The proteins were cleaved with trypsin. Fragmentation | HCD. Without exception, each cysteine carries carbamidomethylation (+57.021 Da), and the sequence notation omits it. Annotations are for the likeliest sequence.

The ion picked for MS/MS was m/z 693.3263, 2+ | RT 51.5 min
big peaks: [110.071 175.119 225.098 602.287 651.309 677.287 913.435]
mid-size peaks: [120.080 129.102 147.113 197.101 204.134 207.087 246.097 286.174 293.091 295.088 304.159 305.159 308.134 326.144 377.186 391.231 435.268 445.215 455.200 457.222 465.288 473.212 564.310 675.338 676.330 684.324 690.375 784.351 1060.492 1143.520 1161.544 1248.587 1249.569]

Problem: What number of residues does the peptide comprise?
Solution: The peptide is 12 residues long.

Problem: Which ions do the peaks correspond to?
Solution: y1+ = 175.119; y5+ = 602.287; y8+ = 913.435; y8++ = 457.222; y9+ = 1060.492; y10+ = 1161.544; y11+ = 1248.587; b2+ = 225.098; b3+ = 326.144; b4+ = 473.212; b7+ = 784.351; b2-H2O+ = 207.087; b3-H2O+ = 308.134; b4-H2O+ = 455.200; a2+ = 197.101; a4+ = 445.215; parent-H2O++ = 684.324; Imm-H = 110.071; Imm-F = 120.080

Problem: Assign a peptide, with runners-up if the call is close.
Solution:
1. HSTFPVDPNTDR | firm, 99%

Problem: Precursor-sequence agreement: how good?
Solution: The computed m/z is 693.3258; the error is therefore +0.7 ppm.

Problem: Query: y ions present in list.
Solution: y1, y5, y8, y9, y10 and y11.

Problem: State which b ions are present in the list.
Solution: b2, b3, b4 and b7.